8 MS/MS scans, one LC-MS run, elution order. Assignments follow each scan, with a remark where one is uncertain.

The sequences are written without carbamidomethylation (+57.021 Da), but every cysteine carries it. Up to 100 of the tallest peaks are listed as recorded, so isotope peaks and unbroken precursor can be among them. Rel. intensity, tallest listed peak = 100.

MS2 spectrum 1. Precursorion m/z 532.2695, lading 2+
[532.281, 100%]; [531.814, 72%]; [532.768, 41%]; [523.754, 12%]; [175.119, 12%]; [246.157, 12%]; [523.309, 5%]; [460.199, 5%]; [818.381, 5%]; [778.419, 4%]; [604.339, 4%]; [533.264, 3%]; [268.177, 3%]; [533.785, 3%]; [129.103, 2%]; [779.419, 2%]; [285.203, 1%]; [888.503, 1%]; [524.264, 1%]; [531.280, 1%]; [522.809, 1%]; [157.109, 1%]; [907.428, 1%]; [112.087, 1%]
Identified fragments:
112.087  R-NH3 immonium
157.109  y1-H2O
175.119  y1
246.157  y2
460.199  b4
523.754  p-NH3²⁺
604.339  y5
818.381  b7
907.428  y8
What it could be: {"RMGDKTEAR": "98%"}
Formula: C41H74N16O15S; Precursor error: +0.4 ppm; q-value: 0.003; Precursor neutral mass: 1062.524 Da

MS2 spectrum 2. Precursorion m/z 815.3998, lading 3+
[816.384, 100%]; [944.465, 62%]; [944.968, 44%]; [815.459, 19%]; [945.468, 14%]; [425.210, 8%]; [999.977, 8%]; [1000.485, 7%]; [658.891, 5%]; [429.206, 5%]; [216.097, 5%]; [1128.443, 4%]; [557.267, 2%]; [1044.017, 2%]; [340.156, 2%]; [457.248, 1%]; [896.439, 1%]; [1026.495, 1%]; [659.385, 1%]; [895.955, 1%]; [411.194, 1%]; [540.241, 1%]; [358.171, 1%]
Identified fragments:
216.097  int(SQ)
340.156  b4-H2O
358.171  b4
411.194  b5-H2O
425.210  int(QAQP)
429.206  b5
457.248  y4
540.241  b6-NH3
557.267  b6
895.955  y16²⁺
944.465  y17²⁺
944.968  y17²⁺ 13C
945.468  y17²⁺ 13C2
999.977  y18-NH3²⁺
1000.485  y18-NH3²⁺ 13C
1044.017  y19²⁺
What it could be: {"AASQAQPPEAEQAVSHEQKPGQR": "60%", "something unlisted": "40%"}
Precursor neutral mass: 2443.178 Da

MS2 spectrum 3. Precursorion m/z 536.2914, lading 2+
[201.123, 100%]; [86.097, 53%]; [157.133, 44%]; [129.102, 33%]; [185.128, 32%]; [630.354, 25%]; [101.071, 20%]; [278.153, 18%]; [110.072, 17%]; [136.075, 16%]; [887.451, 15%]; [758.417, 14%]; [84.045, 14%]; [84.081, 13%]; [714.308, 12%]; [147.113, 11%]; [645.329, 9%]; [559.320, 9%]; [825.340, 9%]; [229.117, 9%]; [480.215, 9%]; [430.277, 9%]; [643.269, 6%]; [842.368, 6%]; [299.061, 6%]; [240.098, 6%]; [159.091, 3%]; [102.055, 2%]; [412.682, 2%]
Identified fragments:
84.045  E-H2O immonium
86.097  L/I immonium
101.071  Q immonium
102.055  E immonium
157.133  a2
185.128  b2
430.277  y4
559.320  y5
630.354  y6
758.417  y7
887.451  y8
What it could be: {"ALEQAEALAR": "99%"}
Formula: C45H78N14O16; Precursor error: -3.5 ppm; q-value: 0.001; Precursor neutral mass: 1070.568 Da

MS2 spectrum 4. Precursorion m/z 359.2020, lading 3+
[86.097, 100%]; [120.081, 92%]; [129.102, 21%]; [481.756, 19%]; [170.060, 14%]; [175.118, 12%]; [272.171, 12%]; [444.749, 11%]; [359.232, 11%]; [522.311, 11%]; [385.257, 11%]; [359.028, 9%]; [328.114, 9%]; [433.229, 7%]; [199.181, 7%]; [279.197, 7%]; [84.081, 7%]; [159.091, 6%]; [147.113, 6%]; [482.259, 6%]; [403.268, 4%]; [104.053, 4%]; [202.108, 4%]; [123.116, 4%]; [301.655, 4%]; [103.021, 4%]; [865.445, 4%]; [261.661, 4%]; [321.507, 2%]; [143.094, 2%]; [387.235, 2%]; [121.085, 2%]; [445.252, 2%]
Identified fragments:
86.097  L/I immonium
175.118  y1
261.661  y4²⁺
272.171  y2
321.507  y8³⁺
328.114  int(PDD)
385.257  y3
433.229  y7²⁺
481.756  y8²⁺
482.259  y8²⁺ 13C
522.311  y4
865.445  y7
What it could be: {"IPDDLHLPR": "99%"}
Formula: C48H78N14O14; Precursor error: +1.8 ppm; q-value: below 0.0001; Precursor neutral mass: 1074.584 Da

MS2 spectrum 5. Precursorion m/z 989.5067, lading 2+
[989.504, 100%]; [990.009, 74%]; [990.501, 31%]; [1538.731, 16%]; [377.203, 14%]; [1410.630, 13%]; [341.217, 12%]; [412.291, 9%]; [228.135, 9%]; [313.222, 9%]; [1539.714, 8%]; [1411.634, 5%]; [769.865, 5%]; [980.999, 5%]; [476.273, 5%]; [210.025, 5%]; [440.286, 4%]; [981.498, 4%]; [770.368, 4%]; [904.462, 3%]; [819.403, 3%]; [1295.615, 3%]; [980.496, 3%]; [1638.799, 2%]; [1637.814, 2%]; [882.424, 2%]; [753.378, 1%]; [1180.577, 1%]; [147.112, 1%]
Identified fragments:
147.112  y1
228.135  b3
313.222  a4
341.217  b4
377.203  y3
412.291  a5
440.286  b5
476.273  y4
753.378  y6
769.865  y13²⁺
770.368  y13²⁺ 13C
819.403  y14²⁺
882.424  y7
904.462  y16²⁺
980.496  p-H2O²⁺
980.999  p-NH3²⁺
981.498  p-NH3²⁺ 13C
989.504  p²⁺
990.009  p²⁺ 13C
990.501  p²⁺ 13C2
1180.577  y10
1295.615  y11
1410.630  y12
1411.634  y12 13C
1538.731  y13
1637.814  y14
What it could be: {"GLGLVKDDANIENYVTEK": "99%"}
Formula: C86H140N22O31; Precursor error: -3.4 ppm; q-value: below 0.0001; Precursor neutral mass: 1976.999 Da

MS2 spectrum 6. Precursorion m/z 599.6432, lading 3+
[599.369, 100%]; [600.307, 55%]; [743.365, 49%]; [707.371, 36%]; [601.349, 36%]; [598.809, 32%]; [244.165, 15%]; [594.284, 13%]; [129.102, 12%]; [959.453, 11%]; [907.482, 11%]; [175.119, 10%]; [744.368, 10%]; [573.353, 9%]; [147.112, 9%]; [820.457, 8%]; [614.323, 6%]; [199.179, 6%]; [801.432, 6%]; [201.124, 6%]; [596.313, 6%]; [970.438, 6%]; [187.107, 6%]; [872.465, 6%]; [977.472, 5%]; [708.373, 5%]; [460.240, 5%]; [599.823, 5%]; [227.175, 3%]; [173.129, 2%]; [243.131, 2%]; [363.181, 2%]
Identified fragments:
129.102  y1-H2O
147.112  y1
173.129  int(SI-CO)
199.179  int(IL-CO)
201.124  int(SI)
227.175  int(IL)
363.181  b7-H2O²⁺
594.284  y5
596.313  b6-H2O
614.323  b6
707.371  y6
708.373  y6 13C
743.365  b7
744.368  b7 13C
820.457  y7
907.482  y8
959.453  b9-H2O
977.472  b9
What it could be: {"RAVEGTEFSILNDAFK": "90%"}
Formula: C80H125N21O26; Precursor error: -1.5 ppm; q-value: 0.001; Precursor neutral mass: 1795.908 Da

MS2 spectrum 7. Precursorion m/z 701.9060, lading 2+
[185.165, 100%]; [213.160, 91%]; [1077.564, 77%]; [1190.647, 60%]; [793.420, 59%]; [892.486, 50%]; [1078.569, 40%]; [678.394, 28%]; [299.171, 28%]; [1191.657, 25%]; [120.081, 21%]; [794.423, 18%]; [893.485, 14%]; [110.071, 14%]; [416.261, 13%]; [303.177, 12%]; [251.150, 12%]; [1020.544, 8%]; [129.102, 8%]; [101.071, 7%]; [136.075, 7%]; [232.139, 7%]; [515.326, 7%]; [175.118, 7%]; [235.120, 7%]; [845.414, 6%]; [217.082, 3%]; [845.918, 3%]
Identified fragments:
101.071  Q immonium
136.075  Y immonium
175.118  y1
185.165  a2
213.160  b2
232.139  y2
299.171  int(LGQ)
303.177  y3
416.261  y4
515.326  y5
678.394  y6
793.420  y7
794.423  y7 13C
892.486  y8
893.485  y8 13C
1020.544  y9
1077.564  y10
1078.569  y10 13C
1190.647  y11
1191.657  y11 13C
What it could be: {"LVLGQVDYVLAGR": "99%"}
Formula: C64H107N17O18; Precursor error: -0.4 ppm; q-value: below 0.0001; Precursor neutral mass: 1401.797 Da

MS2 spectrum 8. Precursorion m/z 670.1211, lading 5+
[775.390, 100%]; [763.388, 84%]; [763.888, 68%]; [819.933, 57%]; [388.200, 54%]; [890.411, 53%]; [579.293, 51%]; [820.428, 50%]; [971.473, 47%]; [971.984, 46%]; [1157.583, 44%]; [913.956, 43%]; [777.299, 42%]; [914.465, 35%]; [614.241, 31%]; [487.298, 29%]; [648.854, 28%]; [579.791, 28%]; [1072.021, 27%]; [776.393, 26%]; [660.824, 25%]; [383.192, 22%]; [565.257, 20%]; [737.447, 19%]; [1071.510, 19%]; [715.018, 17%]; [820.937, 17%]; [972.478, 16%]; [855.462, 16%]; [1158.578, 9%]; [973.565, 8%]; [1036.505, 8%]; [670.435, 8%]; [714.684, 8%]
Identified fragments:
487.298  y5
614.241  int(PPMCQ)
648.854  y11²⁺
714.684  y19³⁺
715.018  y19³⁺ 13C
737.447  y7
763.388  y13²⁺
763.888  y13²⁺ 13C
777.299  int(PPMCQY)
819.933  y14²⁺
820.428  y14²⁺ 13C
820.937  y14²⁺ 13C2
913.956  y16²⁺
914.465  y16²⁺ 13C
971.473  y17²⁺
973.565  y9
1071.510  y19²⁺
What it could be: {"IAIPPMCQYMAEDGMINDWHHVHLAGLAR": "90%"}
Formula: C147H224N42O40S4; Precursor error: +0.7 ppm; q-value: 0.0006; Precursor neutral mass: 3345.569 Da

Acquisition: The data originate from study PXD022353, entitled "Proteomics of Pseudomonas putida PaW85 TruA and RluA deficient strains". Organism of origin: Pseudomonas putida KT2440. Recorded for this sample: strain: PaW85 (KT2440 isogenic); material: whole cells; genotype: rluA deletion; medium: M9 glucose + casamino acids; time: mid-log phase. The proteins were cleaved with trypsin. Instrument used: LTQ Orbitrap XL.